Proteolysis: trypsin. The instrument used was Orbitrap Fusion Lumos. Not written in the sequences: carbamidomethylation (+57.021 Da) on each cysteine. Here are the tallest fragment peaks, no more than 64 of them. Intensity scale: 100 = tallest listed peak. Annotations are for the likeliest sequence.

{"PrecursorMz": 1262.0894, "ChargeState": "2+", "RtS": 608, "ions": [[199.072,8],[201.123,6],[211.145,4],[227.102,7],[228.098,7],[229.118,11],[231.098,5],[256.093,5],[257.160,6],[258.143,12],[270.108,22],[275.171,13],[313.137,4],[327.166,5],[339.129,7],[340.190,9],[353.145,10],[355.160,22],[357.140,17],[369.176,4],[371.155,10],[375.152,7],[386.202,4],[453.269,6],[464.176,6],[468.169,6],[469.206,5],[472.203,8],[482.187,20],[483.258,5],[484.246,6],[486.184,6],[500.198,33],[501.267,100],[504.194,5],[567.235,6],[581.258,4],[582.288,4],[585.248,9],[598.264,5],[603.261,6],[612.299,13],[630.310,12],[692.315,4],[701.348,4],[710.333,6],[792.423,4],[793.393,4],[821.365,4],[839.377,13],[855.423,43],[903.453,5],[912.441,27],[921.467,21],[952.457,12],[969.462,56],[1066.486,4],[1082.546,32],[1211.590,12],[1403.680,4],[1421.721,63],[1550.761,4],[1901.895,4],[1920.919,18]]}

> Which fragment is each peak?
275.17,y2 +QK
501.27,y4 +PE
630.31,y5 +E
701.35,y6 +A
855.42,y8 +PG
912.44,y9 +G
969.46,y10 +G
1082.55,y11 +L
1211.59,y12 +E
1421.72,y14 +PL
1550.76,y15 +E
1920.92,y19
229.12,b2 +VE
603.26,b6
257.16,y2-H2O
258.14,y2-NH3
386.20,y3-H2O
483.26,y4-H2O
612.30,y5-H2O
952.46,y19-NH3 2+
369.18,b4-H2O
585.25,b6-H2O
201.12,a2
211.15,internal PL
227.10,internal EP
231.10,internal ET
270.11,internal PGD
355.16,internal PEQ
371.16,internal GSEP
375.15,internal ETGS
453.27,internal PLEL
500.20,internal PGDTE
581.26,internal PGAEPE

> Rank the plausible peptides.
VETGSEPGDTEPLELGGPGAEPEQK
Assignment confidence: 0.99

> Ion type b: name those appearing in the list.
b2 and b6.

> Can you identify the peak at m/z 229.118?
That's b2 at m/z 229.118, in other words the first 2 residues (VE), charge 1+.

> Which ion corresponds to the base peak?
Identity of m/z 501.267: y4 - the last 4 residues (PEQK), charge 1+.

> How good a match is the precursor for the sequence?
Compared with the calculated m/z (1262.0903), the error amounts to -0.7 ppm.